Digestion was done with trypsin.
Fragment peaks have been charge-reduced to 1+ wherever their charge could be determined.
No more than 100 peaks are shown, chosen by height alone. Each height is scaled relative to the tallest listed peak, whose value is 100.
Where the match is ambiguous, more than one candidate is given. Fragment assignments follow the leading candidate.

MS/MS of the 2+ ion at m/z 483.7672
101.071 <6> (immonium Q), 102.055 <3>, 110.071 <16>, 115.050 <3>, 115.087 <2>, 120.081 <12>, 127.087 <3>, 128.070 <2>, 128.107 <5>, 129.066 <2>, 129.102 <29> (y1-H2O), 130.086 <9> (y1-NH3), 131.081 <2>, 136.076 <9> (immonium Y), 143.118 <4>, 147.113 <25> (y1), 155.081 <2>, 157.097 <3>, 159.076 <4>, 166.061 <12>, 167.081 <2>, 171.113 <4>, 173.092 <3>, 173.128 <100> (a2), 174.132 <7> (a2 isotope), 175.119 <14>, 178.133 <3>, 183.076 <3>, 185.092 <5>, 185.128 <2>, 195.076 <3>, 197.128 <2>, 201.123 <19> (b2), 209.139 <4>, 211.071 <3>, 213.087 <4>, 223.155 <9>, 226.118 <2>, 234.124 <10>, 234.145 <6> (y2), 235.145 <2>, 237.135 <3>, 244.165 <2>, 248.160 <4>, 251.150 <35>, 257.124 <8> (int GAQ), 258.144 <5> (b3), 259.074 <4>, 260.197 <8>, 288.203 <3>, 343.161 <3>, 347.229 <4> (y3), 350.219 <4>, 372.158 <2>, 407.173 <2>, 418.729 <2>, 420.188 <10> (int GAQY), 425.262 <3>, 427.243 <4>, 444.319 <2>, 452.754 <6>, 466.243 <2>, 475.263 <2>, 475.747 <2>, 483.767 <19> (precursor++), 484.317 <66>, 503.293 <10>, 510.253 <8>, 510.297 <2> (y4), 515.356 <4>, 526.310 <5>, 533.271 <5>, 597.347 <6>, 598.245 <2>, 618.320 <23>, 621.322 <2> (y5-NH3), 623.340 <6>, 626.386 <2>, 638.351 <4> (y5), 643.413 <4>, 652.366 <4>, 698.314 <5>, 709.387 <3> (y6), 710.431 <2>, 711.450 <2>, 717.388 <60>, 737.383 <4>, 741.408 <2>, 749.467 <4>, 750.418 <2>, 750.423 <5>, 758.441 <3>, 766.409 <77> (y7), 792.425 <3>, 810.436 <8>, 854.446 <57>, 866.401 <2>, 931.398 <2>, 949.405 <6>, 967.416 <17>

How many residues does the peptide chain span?
Residues: 9.

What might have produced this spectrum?
SLGAQYISK, probability 0.99

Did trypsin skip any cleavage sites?
Zero missed sites.

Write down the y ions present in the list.
y1, y2, y3, y4, y5, y6 and y7.